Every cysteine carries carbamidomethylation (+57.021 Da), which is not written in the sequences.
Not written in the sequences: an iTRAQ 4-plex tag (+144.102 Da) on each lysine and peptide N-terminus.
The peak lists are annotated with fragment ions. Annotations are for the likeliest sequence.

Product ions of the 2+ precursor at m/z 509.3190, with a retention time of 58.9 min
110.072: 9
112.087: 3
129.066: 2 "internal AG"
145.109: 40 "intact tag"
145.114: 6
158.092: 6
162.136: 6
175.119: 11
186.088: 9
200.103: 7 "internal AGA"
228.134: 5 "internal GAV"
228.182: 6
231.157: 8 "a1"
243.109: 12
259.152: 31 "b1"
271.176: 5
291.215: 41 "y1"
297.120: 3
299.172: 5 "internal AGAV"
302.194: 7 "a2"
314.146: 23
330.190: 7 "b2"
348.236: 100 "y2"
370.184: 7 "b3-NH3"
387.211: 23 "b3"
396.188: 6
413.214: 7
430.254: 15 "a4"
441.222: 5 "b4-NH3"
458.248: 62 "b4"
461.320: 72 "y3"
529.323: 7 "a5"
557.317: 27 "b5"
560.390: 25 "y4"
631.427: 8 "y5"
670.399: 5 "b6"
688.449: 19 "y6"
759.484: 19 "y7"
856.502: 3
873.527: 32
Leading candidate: NAGAVIGK
Estimated confidence: confident, 99%
Not ruled out: nothing close
Chemical formula: C39[13C]6H80N12[15N]2O12
Calculated monoisotopic mass: 1016.6222 Da
Share of listed intensity explained: 79%
Protein: Heterogeneous nuclear ribonucleoprotein K (Hnrnpk, P61979)
Protein's organism: Mus musculus
Measured neutral mass: 1016.623 Da
Order not shown by the fragments: none

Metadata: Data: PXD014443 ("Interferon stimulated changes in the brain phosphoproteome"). The sample under study is from Mus musculus. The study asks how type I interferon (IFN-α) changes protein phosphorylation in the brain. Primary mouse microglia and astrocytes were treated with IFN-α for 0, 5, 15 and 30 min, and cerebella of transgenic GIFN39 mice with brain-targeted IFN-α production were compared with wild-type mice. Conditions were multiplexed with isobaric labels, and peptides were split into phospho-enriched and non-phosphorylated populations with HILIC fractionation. Sample conditions: material: primary astrocytes; extract: singly phosphorylated peptides; fraction: 2. Proteins were proteolysed with trypsin. The peptides were measured on Q Exactive.